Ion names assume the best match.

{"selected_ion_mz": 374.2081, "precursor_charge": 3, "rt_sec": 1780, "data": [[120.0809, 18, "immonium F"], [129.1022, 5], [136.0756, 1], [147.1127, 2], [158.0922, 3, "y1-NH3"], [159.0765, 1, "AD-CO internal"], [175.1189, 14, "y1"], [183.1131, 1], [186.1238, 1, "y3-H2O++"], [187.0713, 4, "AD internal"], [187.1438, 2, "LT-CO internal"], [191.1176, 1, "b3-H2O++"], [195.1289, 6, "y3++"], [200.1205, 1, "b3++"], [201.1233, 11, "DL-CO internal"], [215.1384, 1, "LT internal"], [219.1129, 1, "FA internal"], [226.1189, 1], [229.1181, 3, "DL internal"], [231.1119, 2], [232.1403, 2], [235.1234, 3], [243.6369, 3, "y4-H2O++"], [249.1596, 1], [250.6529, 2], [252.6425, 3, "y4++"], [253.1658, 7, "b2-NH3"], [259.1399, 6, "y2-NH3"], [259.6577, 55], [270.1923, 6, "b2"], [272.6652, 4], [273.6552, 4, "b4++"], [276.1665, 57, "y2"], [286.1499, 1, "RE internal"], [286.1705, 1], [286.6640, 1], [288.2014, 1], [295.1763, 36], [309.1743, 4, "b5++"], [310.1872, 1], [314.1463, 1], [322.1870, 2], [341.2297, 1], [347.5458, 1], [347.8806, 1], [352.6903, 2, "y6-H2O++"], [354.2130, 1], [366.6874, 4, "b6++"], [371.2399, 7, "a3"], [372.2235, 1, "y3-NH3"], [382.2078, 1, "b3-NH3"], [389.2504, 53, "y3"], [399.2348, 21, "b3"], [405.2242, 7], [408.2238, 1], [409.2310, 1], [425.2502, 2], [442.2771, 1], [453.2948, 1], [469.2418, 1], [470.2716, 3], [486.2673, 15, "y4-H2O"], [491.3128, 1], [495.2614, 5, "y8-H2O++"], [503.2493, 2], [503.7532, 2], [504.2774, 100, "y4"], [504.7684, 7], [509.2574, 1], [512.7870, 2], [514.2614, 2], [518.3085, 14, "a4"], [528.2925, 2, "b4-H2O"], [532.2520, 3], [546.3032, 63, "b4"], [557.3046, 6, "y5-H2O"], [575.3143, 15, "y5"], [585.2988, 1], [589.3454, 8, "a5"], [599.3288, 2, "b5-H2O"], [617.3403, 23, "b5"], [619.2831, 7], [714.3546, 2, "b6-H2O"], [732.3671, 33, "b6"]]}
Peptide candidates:
1. IREFADLTR: 0.99
Calculated monoisotopic mass: 1119.6037 Da
Error: -1.1 ppm

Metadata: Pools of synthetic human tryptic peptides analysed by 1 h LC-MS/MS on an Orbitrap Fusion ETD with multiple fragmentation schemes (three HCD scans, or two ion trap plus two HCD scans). Experimental condition: run type: standard. Note that fragmentation was by HCD. These are synthetic peptides, not a digest.